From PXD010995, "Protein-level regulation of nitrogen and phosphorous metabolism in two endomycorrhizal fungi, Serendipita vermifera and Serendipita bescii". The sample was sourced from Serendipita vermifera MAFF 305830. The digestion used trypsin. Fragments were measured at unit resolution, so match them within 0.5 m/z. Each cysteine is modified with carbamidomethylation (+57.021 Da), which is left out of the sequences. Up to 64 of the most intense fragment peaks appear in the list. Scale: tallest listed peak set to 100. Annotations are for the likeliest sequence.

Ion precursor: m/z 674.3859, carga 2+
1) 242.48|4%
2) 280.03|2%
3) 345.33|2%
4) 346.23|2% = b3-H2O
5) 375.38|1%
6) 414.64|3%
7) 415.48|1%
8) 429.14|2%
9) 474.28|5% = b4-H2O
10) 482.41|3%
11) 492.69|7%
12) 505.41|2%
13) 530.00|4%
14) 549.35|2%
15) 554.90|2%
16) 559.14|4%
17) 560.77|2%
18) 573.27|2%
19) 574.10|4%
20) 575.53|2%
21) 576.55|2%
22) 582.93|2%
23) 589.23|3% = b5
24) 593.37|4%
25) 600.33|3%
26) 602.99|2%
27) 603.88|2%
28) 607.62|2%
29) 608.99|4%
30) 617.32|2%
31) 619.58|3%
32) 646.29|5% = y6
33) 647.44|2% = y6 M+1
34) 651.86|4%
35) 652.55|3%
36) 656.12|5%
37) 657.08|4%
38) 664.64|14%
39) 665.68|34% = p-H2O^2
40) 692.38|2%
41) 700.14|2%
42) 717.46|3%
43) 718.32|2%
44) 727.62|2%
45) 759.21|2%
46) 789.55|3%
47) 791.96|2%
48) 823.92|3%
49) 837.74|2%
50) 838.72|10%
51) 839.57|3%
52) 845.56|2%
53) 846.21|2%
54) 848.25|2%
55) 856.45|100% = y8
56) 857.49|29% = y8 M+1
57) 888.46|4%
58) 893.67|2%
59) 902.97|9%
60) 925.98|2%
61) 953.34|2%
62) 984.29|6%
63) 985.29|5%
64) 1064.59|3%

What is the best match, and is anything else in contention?
1. YSLKPIAAELSR | 99%

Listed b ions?
b5.

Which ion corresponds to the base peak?
The peak at m/z 856.45 belongs to y8, i.e. the last 8 residues (PIAAELSR), charge 1+.